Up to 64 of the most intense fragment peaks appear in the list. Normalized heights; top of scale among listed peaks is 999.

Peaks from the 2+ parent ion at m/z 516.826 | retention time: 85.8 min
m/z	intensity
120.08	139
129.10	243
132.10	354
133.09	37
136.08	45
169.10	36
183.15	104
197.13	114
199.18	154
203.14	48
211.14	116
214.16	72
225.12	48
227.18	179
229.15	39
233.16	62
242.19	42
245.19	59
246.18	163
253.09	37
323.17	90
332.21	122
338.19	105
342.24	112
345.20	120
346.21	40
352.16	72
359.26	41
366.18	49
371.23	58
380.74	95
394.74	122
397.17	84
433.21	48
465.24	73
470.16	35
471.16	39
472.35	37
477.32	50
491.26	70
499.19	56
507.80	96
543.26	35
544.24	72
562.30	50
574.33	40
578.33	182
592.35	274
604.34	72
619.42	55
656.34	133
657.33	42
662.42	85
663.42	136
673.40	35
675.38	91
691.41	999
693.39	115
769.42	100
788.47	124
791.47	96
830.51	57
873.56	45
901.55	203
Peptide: ILIHDVPLL
Confidence: confident, 99%
PTMs: none
Explained intensity: 56%
Cleavages seen: 7 of 8
Species: Homo sapiens
Neutral mass: 1031.637 Da
Annotated peaks: 132.10 is y1+, 183.15 is int(PL-CO), 197.13 is int(VP), 199.18 is a2+, 211.14 is int(PL), 227.18 is b2+, 245.19 is y2+, 253.09 is int(HD), 338.19 is y6-H2O++, 342.24 is y3+, 346.21 is b6++, 352.16 is int(HDV), 366.18 is int(IHD), 394.74 is b7++, 465.24 is int(IHDV), 477.32 is b4+, 574.33 is b5-H2O+, 592.35 is b5+, 663.42 is a6+, 673.40 is b6-H2O+, 675.38 is y6-H2O+, 691.41 is b6+, 693.39 is y6+, 788.47 is b7+, 873.56 is a8+, 901.55 is b8+

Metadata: The sample was taken from Homo sapiens. Sample conditions: extract: HLA-I bound peptides (immunoprecipitation). Keep in mind that nobody digested this sample with a protease before measuring it. Setup: Orbitrap Fusion Lumos, HCD.